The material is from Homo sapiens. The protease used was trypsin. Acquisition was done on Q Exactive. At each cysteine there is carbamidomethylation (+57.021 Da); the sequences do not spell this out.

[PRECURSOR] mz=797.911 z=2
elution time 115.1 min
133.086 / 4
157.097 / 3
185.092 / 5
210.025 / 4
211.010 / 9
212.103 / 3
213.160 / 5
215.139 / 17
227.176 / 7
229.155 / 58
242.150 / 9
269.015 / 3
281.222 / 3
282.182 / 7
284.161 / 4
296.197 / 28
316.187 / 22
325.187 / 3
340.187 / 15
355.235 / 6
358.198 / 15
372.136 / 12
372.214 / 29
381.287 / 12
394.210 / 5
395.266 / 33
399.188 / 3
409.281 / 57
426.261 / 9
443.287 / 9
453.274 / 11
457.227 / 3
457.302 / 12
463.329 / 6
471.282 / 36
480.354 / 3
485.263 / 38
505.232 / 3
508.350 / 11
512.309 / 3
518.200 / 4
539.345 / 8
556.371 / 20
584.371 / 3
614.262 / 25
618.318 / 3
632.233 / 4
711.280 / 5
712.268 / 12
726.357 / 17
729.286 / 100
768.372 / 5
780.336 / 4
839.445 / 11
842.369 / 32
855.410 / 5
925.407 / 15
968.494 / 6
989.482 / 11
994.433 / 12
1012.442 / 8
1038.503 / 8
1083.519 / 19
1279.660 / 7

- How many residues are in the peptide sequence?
  It contains 14 residues.

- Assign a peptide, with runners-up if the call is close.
  LQLPNCIEDPVSPI
Chance of being right: 0.99

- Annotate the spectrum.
  229.155 is y2+; 316.187 is y3+; 1083.519 is b9+; 726.357 is b6+; 839.445 is b7+; 242.150 is b2+; 968.494 is b8+; 355.235 is b3+; 512.309 is y5+